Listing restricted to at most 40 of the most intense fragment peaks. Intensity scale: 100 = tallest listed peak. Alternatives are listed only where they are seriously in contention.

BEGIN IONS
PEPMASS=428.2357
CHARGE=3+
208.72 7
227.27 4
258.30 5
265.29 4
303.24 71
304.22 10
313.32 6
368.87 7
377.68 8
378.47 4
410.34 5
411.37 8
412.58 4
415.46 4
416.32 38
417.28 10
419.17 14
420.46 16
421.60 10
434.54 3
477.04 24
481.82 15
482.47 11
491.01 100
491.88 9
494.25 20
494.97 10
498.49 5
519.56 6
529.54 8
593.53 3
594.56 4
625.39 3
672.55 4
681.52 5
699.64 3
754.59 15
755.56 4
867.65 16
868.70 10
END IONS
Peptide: TSHLWELLGAR
Probability: 99%
Also possible: -
Modifications: none; Precursor error: +1.8 ppm; Intensity explained: 60%; Source protein: Flavanone 4-reductase (SELMODRAFT_148550, D8RN49); Location: 43-53; Protein's organism: Selaginella moellendorffii; Neutral mass: 1281.685 Da; Residues the ladder does not order: T1-W5, A10-R11
Peak identities:
m/z 303.24: y3
m/z 416.32: y4
m/z 529.54: y5
m/z 265.29: y5++
m/z 625.39: b5
m/z 313.32: b5++
m/z 754.59: b6
m/z 867.65: b7
m/z 434.54: b7++
m/z 491.01: b8++
m/z 519.56: b9++
m/z 368.87: b6-H2O++
m/z 411.37: a4
m/z 417.28: y4 13C
m/z 755.56: b6 13C
m/z 868.70: b7 13C

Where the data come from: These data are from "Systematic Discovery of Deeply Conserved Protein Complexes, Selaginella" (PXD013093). The sample was prepared from Selaginella moellendorffii. The sample: run type: fraction series; material: green tissue; extract: native protein extract, size exclusion chromatography; fraction: SEC fraction 23. The digest was prepared with trypsin. The mass spectrometer used for acquisition was Orbitrap Fusion Lumos. Fragment tolerance: 0.5 m/z.